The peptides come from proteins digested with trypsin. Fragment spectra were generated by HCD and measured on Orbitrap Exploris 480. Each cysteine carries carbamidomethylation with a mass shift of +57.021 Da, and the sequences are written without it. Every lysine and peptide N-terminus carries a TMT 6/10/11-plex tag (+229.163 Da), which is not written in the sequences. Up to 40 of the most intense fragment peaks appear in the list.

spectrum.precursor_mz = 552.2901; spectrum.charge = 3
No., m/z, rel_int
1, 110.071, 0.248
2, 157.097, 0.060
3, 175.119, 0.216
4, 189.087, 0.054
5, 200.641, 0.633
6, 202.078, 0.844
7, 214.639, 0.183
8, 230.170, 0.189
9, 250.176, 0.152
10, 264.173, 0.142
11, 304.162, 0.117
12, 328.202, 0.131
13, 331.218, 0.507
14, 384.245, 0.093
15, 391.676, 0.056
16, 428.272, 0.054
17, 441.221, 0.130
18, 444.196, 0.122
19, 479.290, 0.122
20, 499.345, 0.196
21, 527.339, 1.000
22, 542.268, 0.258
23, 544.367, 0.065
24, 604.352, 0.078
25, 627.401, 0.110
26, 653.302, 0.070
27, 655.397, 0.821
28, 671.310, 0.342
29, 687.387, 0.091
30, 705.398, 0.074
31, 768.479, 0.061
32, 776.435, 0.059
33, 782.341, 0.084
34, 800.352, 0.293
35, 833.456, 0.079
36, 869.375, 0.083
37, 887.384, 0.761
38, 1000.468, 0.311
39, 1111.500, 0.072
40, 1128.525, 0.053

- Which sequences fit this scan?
  TPVQLSEETHER - 99%

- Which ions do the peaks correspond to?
  - H immonium, 110.071
- y1, 175.119
- intact tag, 230.170
- y2, 304.162
- b1, 331.218
- y6-18^2, 391.676
- b2, 428.272
- y3, 441.221
- y7^2, 444.196
- a3, 499.345
- b3, 527.339
- y4, 542.268
- a4, 627.401
- y5-18, 653.302
- b4, 655.397
- y5, 671.310
- b5, 768.479
- y6-18, 782.341
- y6, 800.352
- y7-18, 869.375
- y7, 887.384
- y8, 1000.468
- y9-17, 1111.500
- y9, 1128.525

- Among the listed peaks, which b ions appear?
  b1, b2, b3, b4 and b5.

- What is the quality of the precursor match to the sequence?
  The calculated m/z is 552.2914, so the error is -2.4 ppm.